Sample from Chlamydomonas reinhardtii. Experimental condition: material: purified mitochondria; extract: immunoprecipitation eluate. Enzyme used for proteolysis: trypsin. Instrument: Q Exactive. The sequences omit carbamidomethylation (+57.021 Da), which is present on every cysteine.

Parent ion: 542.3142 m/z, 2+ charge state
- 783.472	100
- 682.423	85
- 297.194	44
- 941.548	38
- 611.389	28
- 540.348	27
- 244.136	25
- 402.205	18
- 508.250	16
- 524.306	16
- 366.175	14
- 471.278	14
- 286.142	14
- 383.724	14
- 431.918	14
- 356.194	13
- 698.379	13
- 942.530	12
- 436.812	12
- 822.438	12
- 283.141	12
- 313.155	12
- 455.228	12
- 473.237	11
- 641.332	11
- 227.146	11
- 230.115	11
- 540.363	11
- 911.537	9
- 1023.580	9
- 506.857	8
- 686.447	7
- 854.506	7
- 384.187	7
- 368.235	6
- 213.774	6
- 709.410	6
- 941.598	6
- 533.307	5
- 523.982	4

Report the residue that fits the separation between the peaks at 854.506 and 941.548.
Between the peaks lies a gap of 87.042, matching serine (S), for which the residue mass is 87.032.

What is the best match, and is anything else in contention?
AASATAAPAKPK (99%)

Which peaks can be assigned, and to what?
230.115 = b3, 283.141 = b4-H2O, 297.194 = PAK internal, 383.724 = y8-NH3(2+), 384.187 = b5-H2O, 402.205 = b5, 455.228 = b6-H2O, 471.278 = y10(2+), 473.237 = b6, 533.307 = prec-H2O(2+), 540.348 = y5, 611.389 = y6, 641.332 = b8, 682.423 = y7, 783.472 = y8, 822.438 = b10-H2O, 854.506 = y9, 941.548 = y10

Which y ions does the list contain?
y5, y6, y7, y8, y9 and y10.

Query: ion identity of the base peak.
The peak at m/z 783.472 belongs to y8, i.e. the last 8 residues (TAAPAKPK), charge 1+.